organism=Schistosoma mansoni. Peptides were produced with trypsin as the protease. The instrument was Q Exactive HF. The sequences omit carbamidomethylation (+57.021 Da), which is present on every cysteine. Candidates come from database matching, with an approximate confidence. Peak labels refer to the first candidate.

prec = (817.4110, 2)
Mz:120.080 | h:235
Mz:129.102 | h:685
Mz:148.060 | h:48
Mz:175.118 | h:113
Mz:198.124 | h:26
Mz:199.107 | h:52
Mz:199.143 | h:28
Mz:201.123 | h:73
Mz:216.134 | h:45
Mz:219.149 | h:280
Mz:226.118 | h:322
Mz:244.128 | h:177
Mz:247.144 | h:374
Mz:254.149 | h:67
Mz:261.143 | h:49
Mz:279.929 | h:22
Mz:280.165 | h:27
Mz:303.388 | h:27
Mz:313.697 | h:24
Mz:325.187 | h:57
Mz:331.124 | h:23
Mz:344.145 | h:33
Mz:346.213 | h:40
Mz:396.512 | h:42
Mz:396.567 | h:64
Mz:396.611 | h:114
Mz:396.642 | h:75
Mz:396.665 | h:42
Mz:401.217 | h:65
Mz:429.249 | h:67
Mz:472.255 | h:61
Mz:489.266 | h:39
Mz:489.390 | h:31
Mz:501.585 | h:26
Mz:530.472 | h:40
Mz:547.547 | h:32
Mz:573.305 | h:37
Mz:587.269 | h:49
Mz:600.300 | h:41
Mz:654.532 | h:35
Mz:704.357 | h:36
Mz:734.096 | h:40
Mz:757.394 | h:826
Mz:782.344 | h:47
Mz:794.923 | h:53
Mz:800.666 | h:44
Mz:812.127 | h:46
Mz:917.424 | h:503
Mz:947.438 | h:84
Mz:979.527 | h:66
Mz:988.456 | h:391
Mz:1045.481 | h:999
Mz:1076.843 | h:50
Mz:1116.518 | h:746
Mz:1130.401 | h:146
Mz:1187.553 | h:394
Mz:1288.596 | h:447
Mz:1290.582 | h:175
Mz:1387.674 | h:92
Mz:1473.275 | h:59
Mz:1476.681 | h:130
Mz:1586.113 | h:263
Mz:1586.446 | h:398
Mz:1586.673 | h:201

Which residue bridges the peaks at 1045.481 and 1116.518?
The residue mass of alanine (A) is 71.037, which matches the gap of 71.037.

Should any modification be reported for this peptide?
No reportable modification.

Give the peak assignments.
120.08 -> immonium F, 175.12 -> y1, 199.14 -> VV internal, 201.12 -> VT internal, 219.15 -> a2, 226.12 -> TAA-H2O internal, 244.13 -> TAA internal, 247.14 -> b2, 346.21 -> b3, 429.25 -> b4-H2O, 573.31 -> y5, 757.39 -> y7, 917.42 -> y8, 988.46 -> y9, 1045.48 -> y10, 1116.52 -> y11, 1187.55 -> y12, 1288.60 -> y13, 1387.67 -> y14

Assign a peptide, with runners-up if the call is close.
FVVTAAGACPSGNVQR (0.99)

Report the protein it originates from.
mitogen-activated protein kinase kinase (A0A3Q0KDI9), residues 483 to 498.

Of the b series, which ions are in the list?
b2 and b3.

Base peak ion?
What appears at m/z 1045.481 is y10, namely the last 10 residues (GACPSGNVQR), charge 1+.